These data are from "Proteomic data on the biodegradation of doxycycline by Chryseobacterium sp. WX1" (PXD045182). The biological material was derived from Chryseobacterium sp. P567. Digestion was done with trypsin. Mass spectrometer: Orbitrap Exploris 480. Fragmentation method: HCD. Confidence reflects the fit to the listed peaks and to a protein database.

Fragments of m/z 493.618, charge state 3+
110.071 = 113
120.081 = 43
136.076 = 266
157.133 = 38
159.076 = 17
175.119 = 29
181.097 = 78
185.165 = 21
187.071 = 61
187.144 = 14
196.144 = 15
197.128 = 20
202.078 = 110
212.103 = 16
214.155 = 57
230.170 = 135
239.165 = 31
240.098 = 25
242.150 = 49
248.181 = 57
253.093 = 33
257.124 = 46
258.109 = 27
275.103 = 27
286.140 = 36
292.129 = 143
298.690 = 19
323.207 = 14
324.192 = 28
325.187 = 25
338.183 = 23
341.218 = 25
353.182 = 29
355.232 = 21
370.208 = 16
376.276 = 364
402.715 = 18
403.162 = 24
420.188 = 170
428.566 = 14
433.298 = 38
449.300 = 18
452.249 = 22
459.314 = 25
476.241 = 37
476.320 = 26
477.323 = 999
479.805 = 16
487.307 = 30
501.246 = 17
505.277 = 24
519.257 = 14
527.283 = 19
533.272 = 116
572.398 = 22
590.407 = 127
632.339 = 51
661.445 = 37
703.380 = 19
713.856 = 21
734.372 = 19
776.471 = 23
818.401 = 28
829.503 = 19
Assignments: 376.276 -> y1 +K[TMT6plex], 477.323 -> y2 +T, 239.165 -> y2^2+, 590.407 -> y3 +I, 661.445 -> y4 +A, 776.471 -> y5 +D, 292.129 -> b2 +YQ, 420.188 -> b3 +Q, 533.272 -> b4 +I, 632.339 -> b5 +V, 703.380 -> b6 +A, 818.401 -> b7 +D, 459.314 -> y2-18, 572.398 -> y3-18, 829.503 -> y6-18, 275.103 -> b2-17, 403.162 -> b3-17, 505.277 -> a4, 159.076 -> int. AD-28, 187.071 -> int. AD, 214.155 -> int. QI-28, 242.150 -> int. QI, 257.124 -> int. QQ, 258.109 -> int. ADA, 286.140 -> int. VAD, 341.218 -> int. QIV, 370.208 -> int. QQI, 136.076 -> immonium Y, 230.170 -> whole tag
Call: YQQIVADAITK[TMT6plex]
Assignment confidence: very high, 99%
Runners-up: -
Chemical formula: C64[13C]4H112N15[15N]O20; Cleavages seen: 9 of 10; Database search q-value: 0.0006; Order not shown by the fragments: Y1-Q2